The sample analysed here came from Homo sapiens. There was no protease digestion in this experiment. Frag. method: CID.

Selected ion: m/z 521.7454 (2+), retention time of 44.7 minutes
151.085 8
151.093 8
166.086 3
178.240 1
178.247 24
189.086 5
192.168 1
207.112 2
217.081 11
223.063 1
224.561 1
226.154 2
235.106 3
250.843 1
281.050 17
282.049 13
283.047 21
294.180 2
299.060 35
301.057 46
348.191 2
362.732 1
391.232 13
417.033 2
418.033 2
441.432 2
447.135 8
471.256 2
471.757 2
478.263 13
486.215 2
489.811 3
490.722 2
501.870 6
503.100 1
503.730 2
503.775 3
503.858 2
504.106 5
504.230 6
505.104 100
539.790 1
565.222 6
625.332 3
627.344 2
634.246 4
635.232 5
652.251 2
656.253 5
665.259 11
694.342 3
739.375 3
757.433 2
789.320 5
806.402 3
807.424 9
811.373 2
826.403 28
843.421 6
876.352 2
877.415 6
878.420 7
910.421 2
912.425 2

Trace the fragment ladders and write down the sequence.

The precursor's neutral mass is 1041.476 Da, given m/z 521.7454 and charge 2+.

The y ions, taken from the C-terminus, build up from water plus a proton (19.018):
y1 166.086: +147.068 = F
y2 294.180: +128.094 = K
y3 391.232: +97.052 = P
y4 478.263: +87.031 = S
y5 625.332: +147.069 = F
y6 739.375: +114.043 = N
y7 826.403: +87.028 = S
Subtracting the last y ion from MH+: 216.08 = possibly C + L/I, or D + T, or E + S (order not shown)

The b series goes from the N-terminus, and its starting value is a proton (1.007):
b2 217.081: +216.074 = possibly C + L/I, or D + T, or E + S (order not shown)
b ion 565.222: +348.141 = a stretch of undetermined residues
b ion 652.251: +87.029 = S
What remains between the final b ion and the whole peptide (MH+, less water)? 372.22 = a stretch of undetermined residues

So far the sequence reads {216.074}SNFSPKF, with masses in place of the unread parts.

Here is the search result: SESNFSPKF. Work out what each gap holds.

The gap of 216.074 is SE, calculated 216.075.
Its calculated mass is 1041.477 Da, and the precursor gives 1041.476.

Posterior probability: 99%
Fragment annotation: 826.403 y7 | 391.232 y3 | 478.263 y4 | 217.081 b2 | 565.222 b5 | 635.232 b6-NH3 | 189.086 a2 | 634.246 b6-H2O | 166.086 y1 | 739.375 y6 | 625.332 y5 | 652.251 b6 | 294.180 y2